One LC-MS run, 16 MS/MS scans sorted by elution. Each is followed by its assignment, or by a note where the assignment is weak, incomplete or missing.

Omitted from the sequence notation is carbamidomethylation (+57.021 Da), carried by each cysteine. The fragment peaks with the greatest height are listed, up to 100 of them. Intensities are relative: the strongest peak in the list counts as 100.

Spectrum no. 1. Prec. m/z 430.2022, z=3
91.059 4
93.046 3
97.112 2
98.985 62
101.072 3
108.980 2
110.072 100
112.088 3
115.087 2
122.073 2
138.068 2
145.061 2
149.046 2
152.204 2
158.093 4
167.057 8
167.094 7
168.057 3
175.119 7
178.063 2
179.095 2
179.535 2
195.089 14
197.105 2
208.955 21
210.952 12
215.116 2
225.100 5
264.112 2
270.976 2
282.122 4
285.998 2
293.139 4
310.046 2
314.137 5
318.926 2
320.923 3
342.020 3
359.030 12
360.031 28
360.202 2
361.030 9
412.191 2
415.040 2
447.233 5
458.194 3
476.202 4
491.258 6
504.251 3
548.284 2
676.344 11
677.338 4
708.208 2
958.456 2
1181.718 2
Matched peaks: 175.119 (y1), 491.258 (y4), 676.344 (y6), 195.089 (b2), 476.202 (b5), 158.093 (y1-NH3), 314.137 (b3-H2O), 458.194 (b5-H2O), 167.094 (a2), 264.112 (GHS-H2O internal), 282.122 (GHS internal), 101.072 (immonium Q), 110.072 (immonium H), 112.088 (immonium R-NH3)
Hits:
- HGHSGHGQSTQR: 90%
Formula: C50H77N23O18; Calculated mass: 1287.5817 Da; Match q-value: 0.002

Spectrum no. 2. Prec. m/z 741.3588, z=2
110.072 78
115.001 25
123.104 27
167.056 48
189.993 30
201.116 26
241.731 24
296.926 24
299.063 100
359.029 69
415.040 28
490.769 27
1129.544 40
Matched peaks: 1129.544 (y10), 110.072 (immonium H)
Hits:
- SQHGESESTVHKR: 60%

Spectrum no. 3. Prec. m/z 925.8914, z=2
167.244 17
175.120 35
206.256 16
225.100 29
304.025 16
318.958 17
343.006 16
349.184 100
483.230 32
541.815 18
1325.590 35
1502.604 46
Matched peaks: 175.120 (y1), 349.184 (y3), 225.100 (b2), 1502.604 (b14)
Hits:
- SHDEDRASHGHSADSSR: 60%

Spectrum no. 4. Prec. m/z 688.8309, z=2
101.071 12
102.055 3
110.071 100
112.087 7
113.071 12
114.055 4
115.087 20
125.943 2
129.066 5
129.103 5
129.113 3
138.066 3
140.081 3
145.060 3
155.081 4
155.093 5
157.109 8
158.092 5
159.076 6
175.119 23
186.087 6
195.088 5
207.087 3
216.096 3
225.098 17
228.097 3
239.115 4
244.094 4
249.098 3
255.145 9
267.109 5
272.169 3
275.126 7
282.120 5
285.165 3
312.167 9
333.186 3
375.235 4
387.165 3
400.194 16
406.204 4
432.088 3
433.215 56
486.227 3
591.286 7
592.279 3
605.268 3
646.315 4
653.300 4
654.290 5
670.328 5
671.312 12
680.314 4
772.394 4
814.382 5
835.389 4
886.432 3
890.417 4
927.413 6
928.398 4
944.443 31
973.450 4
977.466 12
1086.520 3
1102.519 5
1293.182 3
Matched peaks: 175.119 (y1), 433.215 (y4), 605.268 (y6), 977.466 (y10), 285.165 (b2), 400.194 (b3), 772.394 (b7), 944.443 (b9), 157.109 (y1-H2O), 158.092 (y1-NH3), 406.204 (b8-H2O++), 927.413 (b9-NH3), 129.113 (a1), 680.314 (prec-NH3++), 101.071 (immonium Q), 112.087 (immonium R-NH3)
Hits:
- RQDSSVVGDSGNR: 99%
Formula: C52H89N21O23; Calculated mass: 1375.6440 Da; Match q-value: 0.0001

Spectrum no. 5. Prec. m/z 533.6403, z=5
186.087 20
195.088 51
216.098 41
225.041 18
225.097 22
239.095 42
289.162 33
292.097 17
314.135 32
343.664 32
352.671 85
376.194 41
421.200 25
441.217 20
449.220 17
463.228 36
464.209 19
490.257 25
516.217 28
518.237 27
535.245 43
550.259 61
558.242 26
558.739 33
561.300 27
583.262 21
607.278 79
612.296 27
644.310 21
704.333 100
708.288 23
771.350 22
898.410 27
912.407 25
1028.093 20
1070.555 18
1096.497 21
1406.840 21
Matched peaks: 289.162 (y3), 376.194 (y4), 463.228 (y5), 550.259 (y6), 607.278 (y7), 704.333 (y8), 352.671 (y8++), 421.200 (y9++), 898.410 (y10), 518.237 (y11++), 583.262 (b5), 195.088 (b5+++), 771.350 (b7), 558.242 (b10++), 708.288 (b13++), 912.407 (b17++), 343.664 (y8-H2O++), 186.087 (GQ internal), 216.098 (SQ internal), 225.097 (HS internal), 558.739 (b10++ M+1)
Hits:
- DSSRHSTSQEGQDTIHGHPGSSSGGR: 99%
Formula: C103H162N40O44; Calculated mass: 2663.1669 Da; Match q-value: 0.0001

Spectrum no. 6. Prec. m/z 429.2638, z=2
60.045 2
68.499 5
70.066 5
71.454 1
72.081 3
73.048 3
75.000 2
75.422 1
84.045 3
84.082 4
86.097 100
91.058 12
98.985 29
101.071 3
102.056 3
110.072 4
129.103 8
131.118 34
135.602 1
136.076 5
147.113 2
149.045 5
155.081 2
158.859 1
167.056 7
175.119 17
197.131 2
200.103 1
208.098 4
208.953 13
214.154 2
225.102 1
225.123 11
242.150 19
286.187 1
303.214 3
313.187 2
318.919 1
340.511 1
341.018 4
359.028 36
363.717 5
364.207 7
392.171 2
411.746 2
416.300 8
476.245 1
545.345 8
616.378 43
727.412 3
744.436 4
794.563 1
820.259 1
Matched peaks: 175.119 (y1), 303.214 (y2), 416.300 (y3), 545.345 (y4), 616.378 (y5), 744.436 (y6), 242.150 (b2), 313.187 (b3), 286.187 (y2-NH3), 727.412 (y6-NH3), 363.717 (y6-H2O++), 364.207 (y6-NH3++), 225.123 (b2-NH3), 214.154 (a2), 200.103 (QA internal), 84.045 (immonium E-H2O), 84.082 (immonium K-NH3), 86.097 (immonium L/I), 101.071 (immonium Q), 102.056 (immonium E)
Hits:
- LQAEIKR: 99%
Formula: C37H68N12O11; Calculated mass: 856.5131 Da; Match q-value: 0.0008

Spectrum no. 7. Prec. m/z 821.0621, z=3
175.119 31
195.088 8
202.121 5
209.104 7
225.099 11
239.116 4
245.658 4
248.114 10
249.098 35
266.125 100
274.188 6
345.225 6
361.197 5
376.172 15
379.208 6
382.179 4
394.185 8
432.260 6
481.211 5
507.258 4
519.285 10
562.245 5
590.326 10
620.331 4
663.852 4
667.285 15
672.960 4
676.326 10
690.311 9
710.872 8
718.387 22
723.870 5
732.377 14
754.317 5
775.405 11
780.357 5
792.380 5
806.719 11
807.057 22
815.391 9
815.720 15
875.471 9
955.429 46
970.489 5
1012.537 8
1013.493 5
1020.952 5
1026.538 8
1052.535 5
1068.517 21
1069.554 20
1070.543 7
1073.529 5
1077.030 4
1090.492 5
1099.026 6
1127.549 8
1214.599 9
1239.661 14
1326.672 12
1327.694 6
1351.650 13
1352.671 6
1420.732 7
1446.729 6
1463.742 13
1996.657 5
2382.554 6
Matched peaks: 175.119 (y1), 274.188 (y2), 345.225 (y3), 432.260 (y4), 519.285 (y5), 590.326 (y6), 718.387 (y7), 775.405 (y8), 1070.543 (y11), 1127.549 (y12), 1214.599 (y13), 1351.650 (y14), 676.326 (y14++), 266.125 (b2), 379.208 (b3), 507.258 (b4), 780.357 (b7), 1052.535 (y11-H2O), 248.114 (b2-H2O), 249.098 (b2-NH3), 361.197 (b3-H2O), 382.179 (b7-NH3++), 815.391 (prec-NH3+++), 195.088 (GH internal), 225.099 (HS internal), 394.185 (HGQA internal), 815.720 (prec-NH3+++ M+1)
Hits:
- HQLQSADSSRHSGTGHGQASSAVR: 99%
Formula: C97H157N39O37; Calculated mass: 2460.1603 Da; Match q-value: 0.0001

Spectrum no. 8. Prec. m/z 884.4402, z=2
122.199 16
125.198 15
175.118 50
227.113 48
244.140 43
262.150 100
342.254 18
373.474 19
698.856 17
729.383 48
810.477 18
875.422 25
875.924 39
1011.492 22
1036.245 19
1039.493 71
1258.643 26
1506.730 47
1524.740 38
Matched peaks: 175.118 (y1), 262.150 (y2), 729.383 (y6), 1258.643 (y11), 1524.740 (y13), 244.140 (b2), 1039.493 (b9), 1506.730 (b13), 227.113 (b2-NH3), 1011.492 (a9), 875.422 (prec-H2O++), 875.924 (prec-NH3++)
Hits:
- SRHENTSQVPLQESR: 90%
Formula: C71H118N26O27; Calculated mass: 1766.8660 Da; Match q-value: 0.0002

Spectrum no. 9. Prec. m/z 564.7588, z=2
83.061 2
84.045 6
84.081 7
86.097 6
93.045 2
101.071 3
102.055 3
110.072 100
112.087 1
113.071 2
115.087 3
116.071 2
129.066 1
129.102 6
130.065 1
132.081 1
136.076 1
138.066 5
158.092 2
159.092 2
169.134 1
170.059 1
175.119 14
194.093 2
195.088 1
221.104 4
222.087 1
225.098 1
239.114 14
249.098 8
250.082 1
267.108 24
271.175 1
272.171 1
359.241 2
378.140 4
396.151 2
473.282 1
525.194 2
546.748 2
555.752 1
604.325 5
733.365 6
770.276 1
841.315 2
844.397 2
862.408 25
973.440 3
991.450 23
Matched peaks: 175.119 (y1), 844.397 (y7), 991.450 (y8), 841.315 (b7), 158.092 (y1-NH3), 271.175 (y2-NH3), 973.440 (y8-H2O), 221.104 (b2-CH4SO), 555.752 (prec-H2O++), 225.098 (SH internal), 86.097 (immonium L/I), 110.072 (immonium H), 112.087 (immonium R-NH3)
Hits:
- HM[Oxidation]NSMSHLR: 60%
- HMNSM[Oxidation]SHLR: 30%
The peaks do not settle the modification site.

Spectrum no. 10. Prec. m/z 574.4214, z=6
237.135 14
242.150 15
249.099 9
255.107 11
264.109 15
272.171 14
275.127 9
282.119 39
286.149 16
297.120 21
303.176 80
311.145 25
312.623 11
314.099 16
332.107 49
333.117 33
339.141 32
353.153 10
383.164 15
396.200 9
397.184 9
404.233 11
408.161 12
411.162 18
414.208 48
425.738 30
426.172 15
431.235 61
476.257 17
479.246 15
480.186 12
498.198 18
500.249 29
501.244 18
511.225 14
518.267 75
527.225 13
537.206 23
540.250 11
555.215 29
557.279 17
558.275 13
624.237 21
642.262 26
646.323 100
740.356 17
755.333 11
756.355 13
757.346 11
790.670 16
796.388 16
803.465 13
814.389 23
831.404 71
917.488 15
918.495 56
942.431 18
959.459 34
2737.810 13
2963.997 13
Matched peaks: 303.176 (y2), 431.235 (y3), 518.267 (y4), 646.323 (y6), 831.404 (y8), 959.459 (y9), 796.388 (y15++), 339.141 (b4), 426.172 (b5), 555.215 (b6), 286.149 (y2-NH3), 414.208 (y3-NH3), 500.249 (y4-H2O), 501.244 (y4-NH3), 557.279 (y5-H2O), 757.346 (y7-NH3), 814.389 (y8-NH3), 942.431 (y9-NH3), 408.161 (b5-H2O), 537.206 (b6-H2O), 624.237 (b7-H2O), 312.623 (b7-H2O++), 311.145 (a4), 237.135 (VH internal), 242.150 (IQ internal), 264.109 (SGH-H2O internal), 282.119 (SGH internal), 314.099 (DSE-H2O internal), 332.107 (DSE internal), 383.164 (GSHT internal), 411.162 (GHSE internal)
Hits:
- GSGHSESSDSEVHSWGSHTHSGHIQGQAGSQQR: 90%
Formula: C138H205N51O54; Calculated mass: 3440.4863 Da; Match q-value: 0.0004

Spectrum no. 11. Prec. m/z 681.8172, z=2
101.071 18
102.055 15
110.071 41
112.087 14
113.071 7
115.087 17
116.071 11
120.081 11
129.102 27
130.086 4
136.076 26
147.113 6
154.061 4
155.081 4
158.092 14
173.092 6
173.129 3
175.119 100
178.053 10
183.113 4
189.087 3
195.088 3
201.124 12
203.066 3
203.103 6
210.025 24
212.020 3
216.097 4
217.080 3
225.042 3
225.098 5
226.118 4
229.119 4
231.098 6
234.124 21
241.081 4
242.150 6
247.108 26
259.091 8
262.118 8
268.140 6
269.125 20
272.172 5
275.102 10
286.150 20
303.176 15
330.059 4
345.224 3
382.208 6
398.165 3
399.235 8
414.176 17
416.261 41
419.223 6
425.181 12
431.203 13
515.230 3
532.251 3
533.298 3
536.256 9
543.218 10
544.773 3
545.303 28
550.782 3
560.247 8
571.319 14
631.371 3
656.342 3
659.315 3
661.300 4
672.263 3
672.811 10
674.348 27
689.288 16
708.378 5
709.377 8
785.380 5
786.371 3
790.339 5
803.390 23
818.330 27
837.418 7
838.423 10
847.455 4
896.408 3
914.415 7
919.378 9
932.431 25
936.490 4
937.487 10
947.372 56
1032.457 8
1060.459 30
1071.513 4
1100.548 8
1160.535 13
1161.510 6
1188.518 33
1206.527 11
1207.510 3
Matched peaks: 175.119 (y1), 303.176 (y2), 416.261 (y3), 545.303 (y4), 674.348 (y5), 803.390 (y6), 932.431 (y7), 544.773 (y8++), 275.102 (b2), 431.203 (b3), 560.247 (b4), 689.288 (b5), 818.330 (b6), 947.372 (b7), 1060.459 (b8), 1188.518 (b9), 158.092 (y1-NH3), 286.150 (y2-NH3), 399.235 (y3-NH3), 656.342 (y5-H2O), 785.380 (y6-H2O), 914.415 (y7-H2O), 1071.513 (y8-NH3), 536.256 (y8-NH3++), 414.176 (b3-NH3), 543.218 (b4-NH3), 672.263 (b5-NH3), 247.108 (a2), 532.251 (a4), 790.339 (a6), 919.378 (a7), 1032.457 (a8), 672.811 (prec-H2O++), 231.098 (EE-CO internal), 241.081 (EE-H2O internal), 242.150 (LQ internal), 259.091 (EE internal), 101.071 (immonium Q), 102.055 (immonium E), 112.087 (immonium R-NH3), 136.076 (immonium Y)
Hits:
- [Gln->pyro-Glu]-QYREEEELQR: 99%
Formula: C57H87N17O22; Calculated mass: 1361.6212 Da; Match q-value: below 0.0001
Likely interfering peptide: NFYVEHPEVAR/2 at m/z 680.84, with 262.118 (b2), 345.224 (y3), 425.181 (b3), 571.319 (y5), 708.378 (y6), 837.418 (y7), 936.490 (y8)

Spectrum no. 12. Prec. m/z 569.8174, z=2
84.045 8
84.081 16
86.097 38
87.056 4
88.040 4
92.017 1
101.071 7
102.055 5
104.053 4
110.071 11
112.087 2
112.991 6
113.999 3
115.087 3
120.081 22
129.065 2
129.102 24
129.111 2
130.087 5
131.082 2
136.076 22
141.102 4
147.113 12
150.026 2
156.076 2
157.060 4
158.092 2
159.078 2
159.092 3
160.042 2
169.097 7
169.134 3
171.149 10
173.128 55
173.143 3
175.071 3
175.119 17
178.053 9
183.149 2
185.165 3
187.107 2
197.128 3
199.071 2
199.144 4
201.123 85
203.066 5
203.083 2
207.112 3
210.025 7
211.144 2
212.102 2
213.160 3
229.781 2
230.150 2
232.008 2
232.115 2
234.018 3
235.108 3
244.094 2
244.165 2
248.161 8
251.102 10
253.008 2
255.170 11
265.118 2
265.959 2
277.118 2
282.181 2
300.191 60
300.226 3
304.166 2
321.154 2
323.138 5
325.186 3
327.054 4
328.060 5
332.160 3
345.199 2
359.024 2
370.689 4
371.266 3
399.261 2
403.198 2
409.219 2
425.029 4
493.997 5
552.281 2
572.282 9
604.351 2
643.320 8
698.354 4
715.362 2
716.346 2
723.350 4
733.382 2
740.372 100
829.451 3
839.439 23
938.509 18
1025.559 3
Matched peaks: 175.119 (y1), 409.219 (y3), 572.282 (y4), 643.320 (y5), 740.372 (y6), 370.689 (y6++), 839.439 (y7), 938.509 (y8), 201.123 (b2), 300.191 (b3), 399.261 (b4), 158.092 (y1-NH3), 321.154 (y2-NH3), 723.350 (y6-NH3), 282.181 (b3-H2O), 173.128 (a2), 371.266 (a4), 141.102 (PA-CO internal), 169.097 (PA internal), 169.134 (VP-CO internal), 171.149 (VV-CO internal), 185.165 (LV-CO internal), 197.128 (VP internal), 199.144 (VV internal), 207.112 (AY-CO internal), 213.160 (LV internal), 235.108 (AY internal), 332.160 (PAY internal), 403.198 (PAYA internal), 86.097 (immonium L/I), 112.087 (immonium R-NH3), 136.076 (immonium Y)
Hits:
- SLVVPAYAYR: 99%
Formula: C54H83N13O14; Calculated mass: 1137.6182 Da; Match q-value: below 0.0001

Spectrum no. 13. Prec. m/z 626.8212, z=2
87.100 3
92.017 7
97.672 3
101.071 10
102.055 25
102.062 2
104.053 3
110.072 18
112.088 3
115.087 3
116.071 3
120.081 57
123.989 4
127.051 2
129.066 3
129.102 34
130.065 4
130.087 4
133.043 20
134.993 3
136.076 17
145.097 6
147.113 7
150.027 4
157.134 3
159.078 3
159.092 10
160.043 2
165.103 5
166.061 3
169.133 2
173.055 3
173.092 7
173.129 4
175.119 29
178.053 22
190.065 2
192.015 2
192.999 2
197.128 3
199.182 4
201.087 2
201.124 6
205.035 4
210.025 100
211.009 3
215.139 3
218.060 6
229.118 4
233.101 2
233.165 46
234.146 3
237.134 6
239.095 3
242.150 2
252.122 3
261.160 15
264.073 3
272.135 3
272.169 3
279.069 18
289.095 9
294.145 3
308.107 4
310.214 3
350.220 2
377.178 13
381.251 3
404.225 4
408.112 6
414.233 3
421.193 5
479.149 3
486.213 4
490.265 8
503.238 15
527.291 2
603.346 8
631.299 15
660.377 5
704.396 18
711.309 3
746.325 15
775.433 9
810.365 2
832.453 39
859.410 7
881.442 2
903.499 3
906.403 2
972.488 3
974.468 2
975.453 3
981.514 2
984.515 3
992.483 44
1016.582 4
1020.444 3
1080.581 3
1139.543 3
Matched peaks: 175.119 (y1), 377.178 (y3), 490.265 (y4), 603.346 (y5), 704.396 (y6), 775.433 (y7), 832.453 (y8), 992.483 (y9), 1139.543 (y10), 261.160 (b2), 421.193 (b3), 272.135 (y2-H2O), 974.468 (y9-H2O), 975.453 (y9-NH3), 233.165 (a2), 289.095 (CGA internal), 112.088 (immonium R-NH3), 120.081 (immonium F), 133.043 (immonium C(cam))
Hits:
- LFCGATLISDR: 99%
Formula: C54H89N15O17S; Calculated mass: 1251.6282 Da; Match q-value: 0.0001

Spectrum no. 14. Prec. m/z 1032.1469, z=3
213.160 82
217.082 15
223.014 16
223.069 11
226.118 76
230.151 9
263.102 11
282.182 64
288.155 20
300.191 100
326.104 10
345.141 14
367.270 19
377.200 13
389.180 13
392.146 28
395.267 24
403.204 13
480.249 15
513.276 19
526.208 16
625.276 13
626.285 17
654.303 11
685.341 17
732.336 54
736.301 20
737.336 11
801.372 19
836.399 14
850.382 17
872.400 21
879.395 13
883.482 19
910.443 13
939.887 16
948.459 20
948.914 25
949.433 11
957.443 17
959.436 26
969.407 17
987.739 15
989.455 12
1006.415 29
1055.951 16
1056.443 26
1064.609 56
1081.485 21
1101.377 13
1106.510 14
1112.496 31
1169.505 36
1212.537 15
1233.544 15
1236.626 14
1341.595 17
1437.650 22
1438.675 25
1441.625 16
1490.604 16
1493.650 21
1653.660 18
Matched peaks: 377.200 (y3), 969.407 (y9), 1493.650 (y14), 948.914 (y17++), 1006.415 (y18++), 1055.951 (y19++), 1112.496 (y20++), 1169.505 (y21++), 1233.544 (y22++), 1341.595 (y24++), 1441.625 (y26++), 213.160 (b2), 300.191 (b3), 939.887 (y17-H2O++), 282.182 (b3-H2O), 395.267 (b4-H2O), 288.155 (SLS internal), 345.141 (SEQ internal), 1056.443 (y19++ M+1)
Hits:
- LVSLSEQNLVDCSRPQGNQGCNGGFMAR: 90%
Formula: C125H204N42O44S3; Calculated mass: 3093.4179 Da; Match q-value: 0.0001

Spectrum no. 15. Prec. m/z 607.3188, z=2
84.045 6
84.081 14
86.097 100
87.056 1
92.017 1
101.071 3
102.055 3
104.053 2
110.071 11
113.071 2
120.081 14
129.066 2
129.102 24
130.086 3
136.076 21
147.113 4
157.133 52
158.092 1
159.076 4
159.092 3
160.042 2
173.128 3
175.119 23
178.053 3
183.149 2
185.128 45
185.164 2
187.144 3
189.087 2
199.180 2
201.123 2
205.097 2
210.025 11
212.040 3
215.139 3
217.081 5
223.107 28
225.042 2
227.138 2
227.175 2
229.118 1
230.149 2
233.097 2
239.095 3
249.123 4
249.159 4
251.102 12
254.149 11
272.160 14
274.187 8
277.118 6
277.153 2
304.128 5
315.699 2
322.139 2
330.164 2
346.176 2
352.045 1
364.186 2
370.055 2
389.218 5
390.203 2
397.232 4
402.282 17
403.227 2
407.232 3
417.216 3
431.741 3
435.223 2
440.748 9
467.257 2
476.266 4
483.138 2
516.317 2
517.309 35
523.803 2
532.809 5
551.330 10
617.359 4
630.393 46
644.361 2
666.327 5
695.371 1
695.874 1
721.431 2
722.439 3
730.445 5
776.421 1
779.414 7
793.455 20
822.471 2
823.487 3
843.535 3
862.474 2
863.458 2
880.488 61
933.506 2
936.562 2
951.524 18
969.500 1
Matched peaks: 175.119 (y1), 403.227 (y3), 185.128 (b2), 158.092 (y1-NH3), 157.133 (a2), 86.097 (immonium L/I), 110.071 (immonium H), 136.076 (immonium Y)
Hits:
- LAGATHYPLDR: 25%

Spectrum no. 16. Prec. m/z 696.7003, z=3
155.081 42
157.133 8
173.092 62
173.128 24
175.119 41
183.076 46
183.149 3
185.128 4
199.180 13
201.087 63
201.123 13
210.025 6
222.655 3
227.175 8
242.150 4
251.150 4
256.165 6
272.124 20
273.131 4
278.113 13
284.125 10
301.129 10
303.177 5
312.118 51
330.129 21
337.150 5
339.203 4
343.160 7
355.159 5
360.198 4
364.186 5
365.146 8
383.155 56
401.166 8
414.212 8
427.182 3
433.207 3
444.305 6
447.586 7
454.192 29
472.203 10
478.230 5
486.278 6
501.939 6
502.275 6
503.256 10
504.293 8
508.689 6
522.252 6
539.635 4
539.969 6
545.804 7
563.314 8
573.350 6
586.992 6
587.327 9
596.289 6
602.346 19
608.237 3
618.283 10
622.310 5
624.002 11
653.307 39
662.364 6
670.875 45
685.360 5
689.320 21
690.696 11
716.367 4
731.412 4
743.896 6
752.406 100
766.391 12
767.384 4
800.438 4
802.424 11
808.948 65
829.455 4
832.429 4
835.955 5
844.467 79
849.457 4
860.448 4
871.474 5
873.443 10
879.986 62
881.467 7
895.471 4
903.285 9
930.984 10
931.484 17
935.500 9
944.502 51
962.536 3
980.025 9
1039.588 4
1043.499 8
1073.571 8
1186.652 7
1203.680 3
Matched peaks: 175.119 (y1), 444.305 (y3), 222.655 (y3++), 573.350 (y4), 849.457 (y6), 962.536 (y7), 545.804 (y8++), 1203.680 (y9), 602.346 (y9++), 670.875 (y10++), 752.406 (y11++), 808.948 (y12++), 844.467 (y13++), 879.986 (y14++), 586.992 (y14+++), 944.502 (y15++), 980.025 (y16++), 201.087 (b2), 330.129 (b3), 401.166 (b4), 472.203 (b5), 685.360 (y5-NH3), 832.429 (y6-NH3), 1073.571 (y8-NH3), 1186.652 (y9-NH3), 662.364 (y10-NH3++), 743.896 (y11-NH3++), 800.438 (y12-NH3++), 835.955 (y13-NH3++), 871.474 (y14-NH3++), 935.500 (y15-H2O++), 183.076 (b2-H2O), 312.118 (b3-H2O), 383.155 (b4-H2O), 454.192 (b5-H2O), 173.092 (a2), 690.696 (prec-H2O+++), 157.133 (AI-CO internal), 185.128 (AI internal), 242.150 (LQ internal), 251.150 (HL internal), 256.165 (AAI internal), 272.124 (AEA internal), 301.129 (YH internal), 343.160 (AEAA internal), 414.212 (IYH internal), 587.327 (y14+++ M+1)
Hits:
- EAEAAIYHLQLFEELRR: 99%
Formula: C94H146N26O28; Calculated mass: 2087.0800 Da; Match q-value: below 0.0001

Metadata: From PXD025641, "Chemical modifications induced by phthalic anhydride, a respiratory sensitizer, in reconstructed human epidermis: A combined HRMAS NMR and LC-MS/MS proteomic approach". The biological source of the sample is Homo sapiens. Recorded for this sample: material: reconstructed human epidermis; treatment: phthalic anhydride (13C). Enzyme: trypsin. Acquisition instrument: Q Exactive HF.